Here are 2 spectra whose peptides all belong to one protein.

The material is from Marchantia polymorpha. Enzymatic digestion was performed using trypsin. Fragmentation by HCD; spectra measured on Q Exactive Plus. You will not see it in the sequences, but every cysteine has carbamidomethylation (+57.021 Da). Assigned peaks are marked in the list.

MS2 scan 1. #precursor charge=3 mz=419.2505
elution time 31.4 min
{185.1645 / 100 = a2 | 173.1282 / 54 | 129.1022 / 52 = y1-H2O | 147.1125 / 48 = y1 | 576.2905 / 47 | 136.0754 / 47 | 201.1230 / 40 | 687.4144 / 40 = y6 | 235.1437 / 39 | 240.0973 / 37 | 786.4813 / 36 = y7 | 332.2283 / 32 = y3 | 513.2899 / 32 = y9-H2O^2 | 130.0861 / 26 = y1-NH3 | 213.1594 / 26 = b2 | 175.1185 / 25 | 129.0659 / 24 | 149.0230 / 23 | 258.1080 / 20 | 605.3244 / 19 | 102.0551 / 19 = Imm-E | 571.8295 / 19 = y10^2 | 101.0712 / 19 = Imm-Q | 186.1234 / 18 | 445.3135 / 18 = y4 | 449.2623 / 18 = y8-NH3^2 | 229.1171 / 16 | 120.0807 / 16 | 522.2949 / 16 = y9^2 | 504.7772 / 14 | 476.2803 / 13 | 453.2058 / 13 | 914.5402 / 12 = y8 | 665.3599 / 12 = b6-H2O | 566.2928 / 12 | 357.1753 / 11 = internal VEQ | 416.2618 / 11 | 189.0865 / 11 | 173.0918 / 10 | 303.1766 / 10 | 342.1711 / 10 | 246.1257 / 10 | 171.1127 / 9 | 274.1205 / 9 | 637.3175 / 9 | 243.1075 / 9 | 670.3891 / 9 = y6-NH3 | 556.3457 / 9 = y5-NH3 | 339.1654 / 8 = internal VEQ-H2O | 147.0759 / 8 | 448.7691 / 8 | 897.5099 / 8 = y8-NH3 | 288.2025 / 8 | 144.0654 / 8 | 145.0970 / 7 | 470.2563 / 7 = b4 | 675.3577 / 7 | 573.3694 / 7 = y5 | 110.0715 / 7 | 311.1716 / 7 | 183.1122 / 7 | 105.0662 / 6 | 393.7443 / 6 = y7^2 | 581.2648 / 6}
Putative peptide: IVEQVNQIGKK - near certain, 99%
Another precursor seems to contribute: YVCIAGR, charge 2, m/z 419.72; its peaks: y1 175.1185, y3 303.1766, y4 416.2618, y5 576.2905, y6 675.3577

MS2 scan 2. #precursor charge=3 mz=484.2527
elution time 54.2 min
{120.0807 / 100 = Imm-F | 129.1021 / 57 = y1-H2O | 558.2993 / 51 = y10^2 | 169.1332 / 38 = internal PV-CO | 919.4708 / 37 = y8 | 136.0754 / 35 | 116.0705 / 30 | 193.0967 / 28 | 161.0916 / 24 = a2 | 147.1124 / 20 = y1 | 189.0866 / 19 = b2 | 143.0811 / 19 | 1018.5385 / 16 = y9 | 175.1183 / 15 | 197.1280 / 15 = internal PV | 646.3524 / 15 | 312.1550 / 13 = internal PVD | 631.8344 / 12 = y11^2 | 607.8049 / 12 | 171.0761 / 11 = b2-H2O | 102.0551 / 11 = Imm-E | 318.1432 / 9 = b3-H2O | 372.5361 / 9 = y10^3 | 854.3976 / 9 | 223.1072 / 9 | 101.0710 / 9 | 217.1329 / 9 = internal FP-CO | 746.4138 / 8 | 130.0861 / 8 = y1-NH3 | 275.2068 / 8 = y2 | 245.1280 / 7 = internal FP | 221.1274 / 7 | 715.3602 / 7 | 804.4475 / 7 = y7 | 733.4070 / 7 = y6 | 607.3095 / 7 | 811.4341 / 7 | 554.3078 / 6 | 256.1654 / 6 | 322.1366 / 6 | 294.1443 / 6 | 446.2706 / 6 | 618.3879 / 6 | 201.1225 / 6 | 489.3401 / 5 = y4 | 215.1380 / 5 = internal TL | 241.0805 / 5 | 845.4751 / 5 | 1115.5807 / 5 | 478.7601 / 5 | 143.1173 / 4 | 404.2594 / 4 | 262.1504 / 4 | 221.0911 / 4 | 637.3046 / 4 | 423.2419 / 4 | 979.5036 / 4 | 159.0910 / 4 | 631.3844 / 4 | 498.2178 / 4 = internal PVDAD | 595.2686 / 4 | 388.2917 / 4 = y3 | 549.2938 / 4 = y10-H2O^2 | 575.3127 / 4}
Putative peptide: STFPVDADETLKK - near certain, 99%

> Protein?
GRAM domain-containing protein (AXG93_392s1190, A0A176WSL9).

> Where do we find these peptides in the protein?
IVEQVNQIGKK (126-136), STFPVDADETLKK (180-192).

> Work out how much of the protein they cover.
A total of 24 of 331 residues (7%).